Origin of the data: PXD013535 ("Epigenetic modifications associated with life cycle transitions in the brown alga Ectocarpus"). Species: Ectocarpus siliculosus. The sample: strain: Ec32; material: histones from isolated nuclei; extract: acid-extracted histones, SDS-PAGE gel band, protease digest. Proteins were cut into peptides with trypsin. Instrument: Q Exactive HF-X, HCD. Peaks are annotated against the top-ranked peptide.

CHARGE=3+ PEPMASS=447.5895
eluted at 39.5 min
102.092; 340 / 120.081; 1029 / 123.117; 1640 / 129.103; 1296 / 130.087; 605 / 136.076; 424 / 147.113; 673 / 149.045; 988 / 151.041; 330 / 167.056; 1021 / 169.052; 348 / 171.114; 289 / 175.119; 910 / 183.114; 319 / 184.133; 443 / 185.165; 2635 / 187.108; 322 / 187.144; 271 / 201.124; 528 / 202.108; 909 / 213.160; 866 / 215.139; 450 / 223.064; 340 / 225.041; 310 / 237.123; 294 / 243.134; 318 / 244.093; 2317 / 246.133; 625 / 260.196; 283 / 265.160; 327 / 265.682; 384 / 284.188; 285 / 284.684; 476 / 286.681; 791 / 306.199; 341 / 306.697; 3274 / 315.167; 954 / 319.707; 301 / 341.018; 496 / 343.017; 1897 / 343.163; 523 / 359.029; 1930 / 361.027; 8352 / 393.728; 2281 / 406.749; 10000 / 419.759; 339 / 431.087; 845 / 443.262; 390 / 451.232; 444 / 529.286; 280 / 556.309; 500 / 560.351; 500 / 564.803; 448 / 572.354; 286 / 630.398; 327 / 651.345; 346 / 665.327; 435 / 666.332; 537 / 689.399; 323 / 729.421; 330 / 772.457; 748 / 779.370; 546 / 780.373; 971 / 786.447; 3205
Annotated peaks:
175.119: y1
560.351: y5
689.399: y6
786.447: y7
393.728: y7++
443.262: y8++
529.286: y10++
564.803: y11++
213.160: b2
185.165: a2
Candidate sequences:
1. IVAGDVPESLKGR 99%
Chemical formula: C58H101N17O19; Error: +0.5 ppm; Share of listed intensity explained: 18%; Bonds covered: 7 of 12; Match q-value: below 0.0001; Source protein: ATPase (Esi_0017_0095, D7FMK6); Protein positions: 231-243; Protein's organism: Ectocarpus siliculosus; Order taken from the database: I1-V2, G4-D5, S9-G12